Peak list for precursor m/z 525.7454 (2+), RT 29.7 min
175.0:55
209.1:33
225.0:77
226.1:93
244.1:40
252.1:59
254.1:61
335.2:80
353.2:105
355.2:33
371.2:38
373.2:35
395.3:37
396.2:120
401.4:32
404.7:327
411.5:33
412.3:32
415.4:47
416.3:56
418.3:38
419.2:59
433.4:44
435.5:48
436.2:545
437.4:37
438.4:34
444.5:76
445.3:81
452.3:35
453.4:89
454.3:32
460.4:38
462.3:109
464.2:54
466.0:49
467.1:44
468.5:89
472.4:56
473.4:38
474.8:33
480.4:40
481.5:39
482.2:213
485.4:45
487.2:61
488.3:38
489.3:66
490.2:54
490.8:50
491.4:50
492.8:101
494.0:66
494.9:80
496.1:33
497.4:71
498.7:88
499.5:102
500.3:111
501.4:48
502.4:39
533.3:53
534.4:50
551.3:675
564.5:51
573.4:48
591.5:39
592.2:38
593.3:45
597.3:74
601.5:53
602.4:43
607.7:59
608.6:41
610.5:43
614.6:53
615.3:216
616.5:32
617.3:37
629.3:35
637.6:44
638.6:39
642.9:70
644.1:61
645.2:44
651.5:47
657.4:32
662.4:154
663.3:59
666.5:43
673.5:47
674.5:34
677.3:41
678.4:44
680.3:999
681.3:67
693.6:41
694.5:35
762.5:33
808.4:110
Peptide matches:
#1 (+27.99)-VDKEDFNR	90%
Mods: formylation on the N-terminus | Calculated monoisotopic mass: 1049.4778 Da | Precursor error: -1.5 ppm | Observed mass: 1049.476 Da | Order taken from the database: F6-N7
Fragment assignments:
175.0 → y1
226.1 → b2-NH3
353.2 → b3-H2O
371.2 → b3
404.7 → y6++
418.3 → y3-H2O
419.2 → y3-NH3
436.2 → y3
437.4 → y3 M+1
453.4 → y7-H2O++
462.3 → y7++
482.2 → b4-H2O
500.3 → b4
501.4 → b4 M+1
533.3 → y4-H2O
551.3 → y4
597.3 → b5-H2O
615.3 → b5
662.4 → y5-H2O
680.3 → y5
681.3 → y5 M+1
808.4 → y6

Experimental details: Organisms in this study: Mus musculus and Rattus norvegicus. The sample: material: brain membrane fraction; treatment: affinity purification with anti-RTN4R; method: Orbitrap Elite, CID top10. Digest: trypsin. Fragment m/z values are accurate only to about 0.5.